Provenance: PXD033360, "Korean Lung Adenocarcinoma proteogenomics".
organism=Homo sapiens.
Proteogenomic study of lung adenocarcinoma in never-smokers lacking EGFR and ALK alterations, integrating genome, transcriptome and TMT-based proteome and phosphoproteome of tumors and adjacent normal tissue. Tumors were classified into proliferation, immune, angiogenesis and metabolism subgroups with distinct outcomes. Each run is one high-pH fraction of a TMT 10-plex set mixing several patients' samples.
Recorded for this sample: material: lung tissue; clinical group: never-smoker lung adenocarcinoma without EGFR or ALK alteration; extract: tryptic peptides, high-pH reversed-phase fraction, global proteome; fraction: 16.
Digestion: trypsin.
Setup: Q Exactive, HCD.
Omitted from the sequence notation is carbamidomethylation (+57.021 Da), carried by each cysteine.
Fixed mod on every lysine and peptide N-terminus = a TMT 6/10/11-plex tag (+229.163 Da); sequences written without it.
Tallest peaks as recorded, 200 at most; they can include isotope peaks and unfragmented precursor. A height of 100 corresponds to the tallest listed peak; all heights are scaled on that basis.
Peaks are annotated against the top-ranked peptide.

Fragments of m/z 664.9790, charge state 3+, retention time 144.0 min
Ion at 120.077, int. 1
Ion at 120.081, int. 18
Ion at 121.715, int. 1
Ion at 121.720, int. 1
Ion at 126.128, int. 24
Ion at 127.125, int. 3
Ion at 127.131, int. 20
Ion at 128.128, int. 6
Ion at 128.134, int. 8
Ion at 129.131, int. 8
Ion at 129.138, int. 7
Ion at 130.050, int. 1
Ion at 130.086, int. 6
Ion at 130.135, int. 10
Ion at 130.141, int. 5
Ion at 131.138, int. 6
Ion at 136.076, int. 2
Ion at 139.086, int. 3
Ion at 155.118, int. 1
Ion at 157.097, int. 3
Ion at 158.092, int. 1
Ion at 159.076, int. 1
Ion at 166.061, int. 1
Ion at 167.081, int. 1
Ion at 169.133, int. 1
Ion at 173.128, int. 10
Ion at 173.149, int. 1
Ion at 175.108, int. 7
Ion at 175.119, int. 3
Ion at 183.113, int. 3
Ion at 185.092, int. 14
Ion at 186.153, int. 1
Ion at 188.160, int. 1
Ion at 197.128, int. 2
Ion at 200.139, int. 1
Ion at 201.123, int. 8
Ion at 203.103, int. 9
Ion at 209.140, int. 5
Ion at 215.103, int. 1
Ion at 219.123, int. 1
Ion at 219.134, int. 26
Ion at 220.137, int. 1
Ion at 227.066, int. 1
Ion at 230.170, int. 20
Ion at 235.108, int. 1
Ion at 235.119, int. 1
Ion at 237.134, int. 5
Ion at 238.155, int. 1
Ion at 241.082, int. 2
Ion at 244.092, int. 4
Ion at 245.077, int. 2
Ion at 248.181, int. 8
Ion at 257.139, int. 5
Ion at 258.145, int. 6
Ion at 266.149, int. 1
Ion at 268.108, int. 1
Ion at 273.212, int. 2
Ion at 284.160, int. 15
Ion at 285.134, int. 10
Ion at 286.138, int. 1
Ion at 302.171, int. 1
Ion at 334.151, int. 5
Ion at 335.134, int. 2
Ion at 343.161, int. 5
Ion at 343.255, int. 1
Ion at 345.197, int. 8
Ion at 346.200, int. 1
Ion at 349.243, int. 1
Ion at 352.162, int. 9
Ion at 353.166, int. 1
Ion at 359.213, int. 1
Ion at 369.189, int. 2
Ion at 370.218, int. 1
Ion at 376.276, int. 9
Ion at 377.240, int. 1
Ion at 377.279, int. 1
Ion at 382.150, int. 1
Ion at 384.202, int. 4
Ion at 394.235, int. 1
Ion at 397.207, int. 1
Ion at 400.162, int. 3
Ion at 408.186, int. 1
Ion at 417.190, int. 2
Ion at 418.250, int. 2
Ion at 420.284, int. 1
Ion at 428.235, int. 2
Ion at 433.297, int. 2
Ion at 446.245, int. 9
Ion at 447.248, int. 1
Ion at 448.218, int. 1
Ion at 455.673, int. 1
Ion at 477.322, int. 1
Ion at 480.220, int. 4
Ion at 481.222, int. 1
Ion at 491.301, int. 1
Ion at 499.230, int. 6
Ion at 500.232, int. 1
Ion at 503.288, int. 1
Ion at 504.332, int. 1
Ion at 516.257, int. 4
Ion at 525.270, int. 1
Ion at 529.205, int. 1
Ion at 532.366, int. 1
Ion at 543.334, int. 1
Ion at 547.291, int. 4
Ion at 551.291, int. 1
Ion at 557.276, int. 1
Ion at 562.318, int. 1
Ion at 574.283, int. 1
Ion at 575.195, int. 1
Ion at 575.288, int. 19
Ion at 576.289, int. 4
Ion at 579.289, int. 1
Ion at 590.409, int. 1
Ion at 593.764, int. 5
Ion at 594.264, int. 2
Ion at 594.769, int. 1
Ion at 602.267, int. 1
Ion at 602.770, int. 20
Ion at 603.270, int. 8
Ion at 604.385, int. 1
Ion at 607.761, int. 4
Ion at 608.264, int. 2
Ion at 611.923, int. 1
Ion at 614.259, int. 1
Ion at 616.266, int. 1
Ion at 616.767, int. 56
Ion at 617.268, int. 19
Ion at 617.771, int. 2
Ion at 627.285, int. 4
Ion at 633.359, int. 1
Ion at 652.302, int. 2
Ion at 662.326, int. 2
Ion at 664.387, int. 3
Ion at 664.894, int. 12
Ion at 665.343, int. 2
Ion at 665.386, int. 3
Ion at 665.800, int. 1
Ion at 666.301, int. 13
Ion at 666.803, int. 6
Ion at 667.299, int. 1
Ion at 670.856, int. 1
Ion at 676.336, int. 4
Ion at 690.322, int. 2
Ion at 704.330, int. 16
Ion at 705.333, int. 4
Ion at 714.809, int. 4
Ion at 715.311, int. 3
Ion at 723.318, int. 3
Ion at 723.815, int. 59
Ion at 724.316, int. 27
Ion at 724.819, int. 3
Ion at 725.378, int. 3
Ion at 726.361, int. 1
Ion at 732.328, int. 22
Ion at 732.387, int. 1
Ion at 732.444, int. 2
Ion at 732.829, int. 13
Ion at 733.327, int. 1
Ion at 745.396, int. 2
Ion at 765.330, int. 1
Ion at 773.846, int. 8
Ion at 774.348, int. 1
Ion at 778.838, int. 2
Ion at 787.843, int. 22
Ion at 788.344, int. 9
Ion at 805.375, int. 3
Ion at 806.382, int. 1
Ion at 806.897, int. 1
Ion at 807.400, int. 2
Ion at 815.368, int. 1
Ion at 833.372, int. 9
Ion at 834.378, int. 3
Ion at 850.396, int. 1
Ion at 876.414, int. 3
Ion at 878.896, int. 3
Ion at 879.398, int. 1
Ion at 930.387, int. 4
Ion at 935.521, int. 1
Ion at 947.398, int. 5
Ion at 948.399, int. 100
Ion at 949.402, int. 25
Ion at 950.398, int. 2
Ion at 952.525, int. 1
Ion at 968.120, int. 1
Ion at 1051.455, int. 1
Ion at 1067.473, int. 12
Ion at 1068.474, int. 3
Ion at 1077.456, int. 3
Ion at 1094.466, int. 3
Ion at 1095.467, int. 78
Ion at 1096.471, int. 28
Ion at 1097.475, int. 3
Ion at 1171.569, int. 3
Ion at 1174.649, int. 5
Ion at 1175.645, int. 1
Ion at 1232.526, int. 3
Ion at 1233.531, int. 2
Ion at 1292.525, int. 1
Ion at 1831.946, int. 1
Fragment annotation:
  219.134 y2 +TV
  345.197 b1 +D
  446.245 b2 +T
  575.288 b3 +E
  704.330 b4 +E
  833.372 b5 +E
  948.399 b6 +D
  1095.467 b7 +F
  1232.526 b8 +H
  616.767 b8++
  723.815 b10++ +VD
  787.843 b11++ +Q
  201.123 y2-H2O
  302.171 y3-H2O
  428.235 b2-H2O
  557.276 b3-H2O
  815.368 b5-H2O
  930.387 b6-H2O
  1077.456 b7-H2O
  607.761 b8-H2O++
  714.809 b10-H2O++
  778.838 b11-H2O++
  878.896 b13-H2O++
  418.250 a2
  547.291 a3
  676.336 a4
  805.375 a5
  1067.473 a7
  175.108 int. TT-CO
  185.092 int. TT-H2O
  203.103 int. TT
  209.140 int. HV-CO
  215.103 int. VD
  227.066 int. ED-H2O
  237.134 int. HV
  244.092 int. DQ
  245.077 int. ED
  257.139 int. FH-CO
  285.134 int. FH
  343.161 int. VDQ
  352.162 int. HVD
  384.202 int. FHV
  400.162 int. DFH
  480.220 int. HVDQ
  499.230 int. DFHV
  529.205 int. EDFH
  120.081 F immonium
  230.170 intact tag
  126.128 reporter ion
  127.125 reporter ion
  127.131 reporter ion
  128.128 reporter ion
  128.134 reporter ion
  129.131 reporter ion
  129.138 reporter ion
  130.135 reporter ion
  130.141 reporter ion
  131.138 reporter ion
  220.137 y2 isotope
  286.138 int. FH isotope
  346.200 b1 isotope
  353.166 int. HVD isotope
  447.248 b2 isotope
  481.222 int. HVDQ isotope
  500.232 int. DFHV isotope
  576.289 b3 isotope
  608.264 b8-H2O++ isotope
  617.268 b8++ isotope
  617.771 b8++ 2nd isotope
  705.333 b4 isotope
  715.311 b10-H2O++ isotope
  724.316 b10++ isotope
  724.819 b10++ 2nd isotope
  788.344 b11++ isotope
  806.382 a5 isotope
  834.378 b5 isotope
  879.398 b13-H2O++ isotope
  949.402 b6 isotope
  950.398 b6 2nd isotope
  1068.474 a7 isotope
  1096.471 b7 isotope
  1097.475 b7 2nd isotope
  1233.531 b8 isotope
Peptide: DTEEEDFHVDQVTTV, probability 0.99
Formula: C82[13C]4H130N19[15N]O34; Error: -0.6 ppm; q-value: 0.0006; Peptide ends: one end was not made by the enzyme; Order not shown by the fragments: V9-D10, V12-T13, T14-V15